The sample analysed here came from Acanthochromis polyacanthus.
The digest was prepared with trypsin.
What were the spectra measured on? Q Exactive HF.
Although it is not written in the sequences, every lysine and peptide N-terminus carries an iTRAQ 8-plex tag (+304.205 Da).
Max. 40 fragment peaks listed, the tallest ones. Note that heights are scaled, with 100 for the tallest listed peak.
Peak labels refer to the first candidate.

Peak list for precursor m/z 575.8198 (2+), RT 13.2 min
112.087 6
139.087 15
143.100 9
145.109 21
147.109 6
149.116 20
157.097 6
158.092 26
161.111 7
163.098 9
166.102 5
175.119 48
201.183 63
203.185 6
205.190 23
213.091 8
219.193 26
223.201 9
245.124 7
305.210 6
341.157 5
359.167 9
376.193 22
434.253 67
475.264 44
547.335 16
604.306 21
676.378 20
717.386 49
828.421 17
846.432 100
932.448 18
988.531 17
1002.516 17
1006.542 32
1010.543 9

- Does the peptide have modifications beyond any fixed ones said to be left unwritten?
  None to report.

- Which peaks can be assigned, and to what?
  imm R-NH3 112.087 | VG internal 157.097 | y1-NH3 158.092 | y1 175.119 | y2-NH3 245.124 | intact tag 305.210 | y4-NH3 359.167 | y4 376.193 | b1 434.253 | y5 475.264 | b2 547.335 | y6 604.306 | b3 676.378 | y7 717.386

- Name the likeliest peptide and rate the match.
  1. EIEVGGSR 99%